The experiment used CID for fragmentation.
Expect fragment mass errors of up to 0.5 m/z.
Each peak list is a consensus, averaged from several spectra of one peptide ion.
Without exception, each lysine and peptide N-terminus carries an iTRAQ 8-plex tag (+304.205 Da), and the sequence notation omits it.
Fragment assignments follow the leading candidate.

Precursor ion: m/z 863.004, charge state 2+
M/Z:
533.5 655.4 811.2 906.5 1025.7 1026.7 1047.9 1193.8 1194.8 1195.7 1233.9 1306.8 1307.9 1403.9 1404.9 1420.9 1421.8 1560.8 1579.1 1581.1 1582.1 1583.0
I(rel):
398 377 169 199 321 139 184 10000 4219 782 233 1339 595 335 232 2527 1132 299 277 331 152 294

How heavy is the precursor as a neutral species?
That works out to 1723.993 Da: (m/z − 1.00728) × 2.

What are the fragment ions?
655.4,y5
1025.7,y9
1193.8,y11
1306.8,y12
1233.9,b9
1403.9,b11
1026.7,y9 13C
1194.8,y11 13C
1307.9,y12 13C
1404.9,b11 13C

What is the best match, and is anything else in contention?
NIPAGTLVYVAFR
How sure: 99%

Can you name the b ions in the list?
b9 and b11.

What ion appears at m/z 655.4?
The identity of the m/z 655.4 peak is y5: the last 5 residues (YVAFR), charge 1+.

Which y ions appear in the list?
y5, y9, y11 and y12.